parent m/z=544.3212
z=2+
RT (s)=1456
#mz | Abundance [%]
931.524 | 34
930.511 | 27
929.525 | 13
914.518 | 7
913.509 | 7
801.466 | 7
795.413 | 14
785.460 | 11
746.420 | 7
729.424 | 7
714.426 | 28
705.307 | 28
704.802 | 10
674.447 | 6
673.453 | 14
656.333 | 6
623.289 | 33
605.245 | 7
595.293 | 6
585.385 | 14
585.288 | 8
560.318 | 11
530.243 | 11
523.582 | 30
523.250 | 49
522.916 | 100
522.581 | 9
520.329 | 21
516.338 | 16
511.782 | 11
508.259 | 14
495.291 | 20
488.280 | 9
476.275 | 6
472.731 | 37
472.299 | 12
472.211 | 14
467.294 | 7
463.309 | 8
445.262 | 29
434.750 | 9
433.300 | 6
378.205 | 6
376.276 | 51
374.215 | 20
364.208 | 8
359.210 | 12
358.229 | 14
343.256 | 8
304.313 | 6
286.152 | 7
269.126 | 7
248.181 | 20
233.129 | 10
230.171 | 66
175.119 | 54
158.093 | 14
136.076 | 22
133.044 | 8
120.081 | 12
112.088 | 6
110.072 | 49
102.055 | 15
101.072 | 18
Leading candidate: [TMT6plex]-ELLEAQR (confidence 0.99)
Mods: a TMT 6/10/11-plex tag on the N-terminus; Elemental formula: C44[13C]4H83N12[15N]O15; Bond coverage: 6 of 6; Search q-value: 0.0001; Precursor neutral mass: 1086.628 Da; Order not fixed by the main ion series: none
Identified fragments:
101.072  imm(Q)
102.055  imm(E)
112.088  imm(R-NH3)
158.093  y1-NH3
175.119  y1
230.171  whole tag
286.152  y2-NH3
359.210  b1
374.215  y3
472.299  b2
585.385  b3
714.426  b4
729.424  y6
785.460  b5
913.509  b6
914.518  b6 M+1

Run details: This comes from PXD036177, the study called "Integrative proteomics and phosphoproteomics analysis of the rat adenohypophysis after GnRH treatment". Taxonomy: Rattus norvegicus. Sample details: material: adenohypophysis; multiplexed conditions: negative control and GnRH (gonadorelin) treated. Proteolytic enzyme: trypsin. MS instrument: Q Exactive HF | fragmentation: HCD.